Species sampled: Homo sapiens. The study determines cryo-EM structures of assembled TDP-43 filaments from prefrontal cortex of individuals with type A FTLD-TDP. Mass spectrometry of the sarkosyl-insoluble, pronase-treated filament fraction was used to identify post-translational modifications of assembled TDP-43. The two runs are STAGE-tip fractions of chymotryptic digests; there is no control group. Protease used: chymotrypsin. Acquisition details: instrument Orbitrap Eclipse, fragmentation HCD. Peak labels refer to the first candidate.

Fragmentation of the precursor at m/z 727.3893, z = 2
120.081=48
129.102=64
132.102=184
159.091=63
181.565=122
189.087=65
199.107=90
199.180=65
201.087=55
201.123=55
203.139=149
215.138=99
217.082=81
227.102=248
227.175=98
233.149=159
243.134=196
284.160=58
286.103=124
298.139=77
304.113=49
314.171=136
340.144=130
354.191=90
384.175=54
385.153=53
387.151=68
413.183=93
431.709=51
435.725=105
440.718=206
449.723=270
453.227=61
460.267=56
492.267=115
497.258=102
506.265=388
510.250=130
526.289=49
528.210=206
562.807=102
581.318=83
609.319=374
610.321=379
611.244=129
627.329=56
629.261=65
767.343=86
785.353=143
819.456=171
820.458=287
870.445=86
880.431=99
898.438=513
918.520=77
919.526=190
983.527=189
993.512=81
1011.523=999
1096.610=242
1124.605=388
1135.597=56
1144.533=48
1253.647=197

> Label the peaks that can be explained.
ion	m/z
y1	132.102
y2	233.149
b3	340.144
b4	453.227
b5	510.250
b6	609.319
b8	819.456
b9	918.520
y2-H2O	215.138
y10-H2O	983.527
y11-H2O	1096.610
a6	581.318

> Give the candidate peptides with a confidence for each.
MAHLGVPIVTDSTL - 99%